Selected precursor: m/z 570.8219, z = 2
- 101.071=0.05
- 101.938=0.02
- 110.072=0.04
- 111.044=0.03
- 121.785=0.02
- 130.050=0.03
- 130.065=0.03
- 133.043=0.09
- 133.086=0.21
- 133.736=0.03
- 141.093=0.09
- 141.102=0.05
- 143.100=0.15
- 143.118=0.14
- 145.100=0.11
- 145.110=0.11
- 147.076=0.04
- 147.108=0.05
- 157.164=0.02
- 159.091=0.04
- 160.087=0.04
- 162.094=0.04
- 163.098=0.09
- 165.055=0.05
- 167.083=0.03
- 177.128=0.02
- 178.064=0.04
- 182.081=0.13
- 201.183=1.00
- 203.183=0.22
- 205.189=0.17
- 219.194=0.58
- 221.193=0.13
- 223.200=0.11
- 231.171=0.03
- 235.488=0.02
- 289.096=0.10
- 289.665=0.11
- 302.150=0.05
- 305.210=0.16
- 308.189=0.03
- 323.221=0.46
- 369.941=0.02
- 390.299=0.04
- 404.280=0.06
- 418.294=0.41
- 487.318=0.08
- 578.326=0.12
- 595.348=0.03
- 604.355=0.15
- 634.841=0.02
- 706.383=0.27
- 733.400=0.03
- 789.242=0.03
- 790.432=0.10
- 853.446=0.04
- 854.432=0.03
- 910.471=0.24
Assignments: 231.17 y2, 418.29 b1, 578.33 b2, 706.38 b3, 853.45 b4, 910.47 b5, 390.30 a1, 101.07 immonium Q, 133.04 immonium C(cam), 305.21 tag ion
Possible identities:
  [iTRAQ8plex]-IC[Carbamidomethyl]QFGIV, probability 95%
Theoretical neutral mass: 1139.6316 Da; Mass error: -2.0 ppm; Source protein: Tetranectin (CLEC3B, P05452); Position in protein: 196-202; Species: Homo sapiens; Specificity: one end was not made by the enzyme

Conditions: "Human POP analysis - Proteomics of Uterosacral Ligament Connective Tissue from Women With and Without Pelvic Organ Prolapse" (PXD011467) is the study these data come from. Source species: Homo sapiens. The study looks for proteins that differ in uterosacral ligament connective tissue between women with pelvic organ prolapse and control women. Tissue from four prolapse patients and four controls was labelled with iTRAQ, and the labelled samples were pooled and analysed together; candidates were checked by western blot. The sample: material: uterosacral ligament connective tissue. Digest: trypsin. Mass spectrometer used: Q Exactive.